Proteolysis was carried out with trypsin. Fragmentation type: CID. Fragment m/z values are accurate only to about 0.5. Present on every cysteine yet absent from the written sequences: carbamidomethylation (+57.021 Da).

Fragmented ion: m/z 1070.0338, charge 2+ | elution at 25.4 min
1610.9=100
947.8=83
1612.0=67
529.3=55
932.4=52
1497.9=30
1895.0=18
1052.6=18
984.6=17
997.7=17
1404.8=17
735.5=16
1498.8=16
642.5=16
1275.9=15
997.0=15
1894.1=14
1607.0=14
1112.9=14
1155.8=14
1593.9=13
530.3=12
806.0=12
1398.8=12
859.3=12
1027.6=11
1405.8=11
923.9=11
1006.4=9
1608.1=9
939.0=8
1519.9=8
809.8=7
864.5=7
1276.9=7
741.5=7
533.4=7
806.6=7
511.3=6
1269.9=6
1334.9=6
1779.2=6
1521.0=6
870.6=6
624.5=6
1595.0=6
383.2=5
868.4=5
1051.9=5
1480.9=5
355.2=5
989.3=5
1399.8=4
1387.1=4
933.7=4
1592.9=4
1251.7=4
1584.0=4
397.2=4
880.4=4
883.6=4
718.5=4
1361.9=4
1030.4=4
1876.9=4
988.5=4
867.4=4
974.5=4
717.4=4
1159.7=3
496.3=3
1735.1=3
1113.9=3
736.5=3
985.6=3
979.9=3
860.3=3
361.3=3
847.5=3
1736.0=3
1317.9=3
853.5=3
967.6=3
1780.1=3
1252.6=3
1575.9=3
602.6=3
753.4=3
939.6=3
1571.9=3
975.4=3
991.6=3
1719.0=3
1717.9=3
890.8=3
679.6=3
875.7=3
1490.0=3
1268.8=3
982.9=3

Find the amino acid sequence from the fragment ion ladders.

In neutral form, the 2+ precursor at m/z 1070.0338 has a mass of 2138.053 Da.

We read the y series from the C-terminus, starting from water plus a proton (19.018):
y? 361.3: +342.3 = a gap that could be R + W
y? 529.3: +168.0 = a gap that could be A + P
y? 642.5: +113.2 = L/I
y? 870.6: +228.1 = a gap that could be D + L/I, or E + V, or M + P, or N + N
y? 984.6: +114.0 = N
y? 1112.9: +128.3 = K/Q
y? 1275.9: +163.0 = Y
y? 1404.8: +128.9 = E
y? 1519.9: +115.1 = D
y? 1607.0: +87.1 = S
y? 1735.1: +128.1 = K/Q
The last y ion falls 404.0 short of MH+, which corresponds to a gap, left open

b ions, from the N-terminus, starting at a proton (1.007):
b? 533.4: +532.4 = a gap, left open
b? 735.5: +202.1 = a gap that could be A + M, or D + S, or T + T
b? 864.5: +129.0 = E
b? 1027.6: +163.1 = Y
b? 1155.8: +128.2 = K/Q
b? 1269.9: +114.1 = N
b? 1398.8: +128.9 = E
b? 1497.9: +99.1 = V
b? 1610.9: +113.0 = L/I
b? 1779.2: +168.3 = a gap that could be A + P
b? 1894.1: +114.9 = D
Taking water and the last b ion from MH+ leaves 226.9 = a gap that could be A + R, or K/Q + V, or L/I + N

Reading, N- to C-terminus: [gap 404.0](K/Q)SDEY(K/Q)NEVL[gap 168.3]D[gap 226.9] (unresolved stretches are given as masses). L is written for L/I.

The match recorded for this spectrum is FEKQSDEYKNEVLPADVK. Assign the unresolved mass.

404.0 Da is FEK, whose residues add up to 404.206.
168.3 Da is PA, whose residues add up to 168.090.
226.9 Da is VK, whose residues add up to 227.163.
Calculated mass 2138.053 Da; observed 2138.053 Da.

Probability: 0.99
Annotation: 361.3 -> y3, 529.3 -> y5, 530.3 -> y5 M+1, 533.4 -> b4, 602.6 -> b5-18, 624.5 -> y6-18, 642.5 -> y6, 717.4 -> b6-18, 718.5 -> b6-17, 735.5 -> b6, 736.5 -> b6 M+1, 806.0 -> b13^2+, 847.5 -> b7-17, 859.3 -> y15-18^2+, 864.5 -> b7, 870.6 -> y8, 932.4 -> y16^2+, 947.8 -> b16^2+, 967.6 -> y9-17, 984.6 -> y9, 985.6 -> y9 M+1, 1027.6 -> b8, 1112.9 -> y10, 1113.9 -> y10 M+1, 1155.8 -> b9, 1251.7 -> b10-18, 1269.9 -> b10, 1275.9 -> y11, 1276.9 -> y11 M+1, 1398.8 -> b11, 1399.8 -> b11 M+1, 1404.8 -> y12, 1405.8 -> y12 M+1, 1480.9 -> b12-17, 1497.9 -> b12, 1498.8 -> b12 M+1, 1519.9 -> y13, 1521.0 -> y13 M+1, 1592.9 -> b13-18, 1593.9 -> b13-17, 1595.0 -> b13-17 M+1, 1607.0 -> y14, 1608.1 -> y14 M+1, 1610.9 -> b13, 1612.0 -> b13 M+1, 1717.9 -> y15-17, 1719.0 -> y15-17 M+1, 1735.1 -> y15, 1736.0 -> y15 M+1, 1779.2 -> b15, 1780.1 -> b15 M+1, 1876.9 -> b16-17, 1894.1 -> b16, 1895.0 -> b16 M+1